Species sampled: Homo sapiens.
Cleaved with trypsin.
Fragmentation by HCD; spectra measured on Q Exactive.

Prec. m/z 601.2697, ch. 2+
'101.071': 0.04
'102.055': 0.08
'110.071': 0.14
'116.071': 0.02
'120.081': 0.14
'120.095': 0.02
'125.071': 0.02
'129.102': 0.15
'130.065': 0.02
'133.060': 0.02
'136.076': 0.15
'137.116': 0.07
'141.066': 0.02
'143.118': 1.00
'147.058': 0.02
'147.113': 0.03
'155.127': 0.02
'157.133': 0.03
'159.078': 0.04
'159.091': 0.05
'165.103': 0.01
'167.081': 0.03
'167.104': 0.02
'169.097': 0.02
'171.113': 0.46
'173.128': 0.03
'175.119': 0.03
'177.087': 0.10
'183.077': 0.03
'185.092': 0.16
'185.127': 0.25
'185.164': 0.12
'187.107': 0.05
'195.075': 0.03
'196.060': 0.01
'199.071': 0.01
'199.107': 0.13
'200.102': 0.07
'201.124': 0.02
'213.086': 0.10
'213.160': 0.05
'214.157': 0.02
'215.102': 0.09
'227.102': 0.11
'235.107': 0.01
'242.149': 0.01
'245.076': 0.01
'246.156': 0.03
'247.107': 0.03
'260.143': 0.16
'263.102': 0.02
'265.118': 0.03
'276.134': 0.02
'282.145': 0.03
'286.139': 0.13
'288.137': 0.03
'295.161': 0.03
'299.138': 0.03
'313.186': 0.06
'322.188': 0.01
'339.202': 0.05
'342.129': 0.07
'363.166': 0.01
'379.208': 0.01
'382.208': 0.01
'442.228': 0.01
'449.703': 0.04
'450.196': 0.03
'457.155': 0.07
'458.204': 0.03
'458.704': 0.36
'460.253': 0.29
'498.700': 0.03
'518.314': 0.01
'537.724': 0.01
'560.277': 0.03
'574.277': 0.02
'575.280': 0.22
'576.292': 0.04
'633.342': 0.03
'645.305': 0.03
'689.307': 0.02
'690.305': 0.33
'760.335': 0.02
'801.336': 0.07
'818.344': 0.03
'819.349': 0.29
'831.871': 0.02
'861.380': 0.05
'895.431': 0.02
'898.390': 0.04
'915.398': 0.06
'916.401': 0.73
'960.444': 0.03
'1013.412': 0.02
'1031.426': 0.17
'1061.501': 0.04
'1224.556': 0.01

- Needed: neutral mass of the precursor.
  Using (m/z − 1.00728) × 2, the mass is 1200.525 Da.

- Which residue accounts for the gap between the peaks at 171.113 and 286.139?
  The difference is 115.026, which corresponds to aspartate (D), residue mass 115.027.

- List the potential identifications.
  AVDPEDDFQR(+10) - 99%

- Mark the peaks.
  185.127 = y1, 313.186 = y2, 460.253 = y3, 575.280 = y4, 690.305 = y5, 819.349 = y6, 916.401 = y7, 458.704 = y7++, 1031.426 = y8, 171.113 = b2, 286.139 = b3, 801.336 = y6-H2O, 898.390 = y7-H2O, 449.703 = y7-H2O++, 450.196 = y7-NH3++, 1013.412 = y8-H2O, 143.118 = a2, 185.092 = internal-DP-CO, 187.107 = internal-VD-CO, 199.107 = internal-PE-CO, 213.086 = internal-DP, 215.102 = internal-VD, 227.102 = internal-PE, 235.107 = internal-DF-CO, 245.076 = internal-ED, 263.102 = internal-DF, 276.134 = internal-FQ, 342.129 = internal-DPE, 457.155 = internal-DPED, 101.071 = Q immonium, 102.055 = E immonium, 120.081 = F immonium

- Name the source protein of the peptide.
  Probable rRNA-processing protein EBP2 (EBNA1BP2, Q99848), residues 95 to 104.

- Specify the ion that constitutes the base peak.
  You are looking at a2 at m/z 143.118, which corresponds to the first 2 residues (AV), charge 1+, minus CO.

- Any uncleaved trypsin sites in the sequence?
  Missed sites: 0.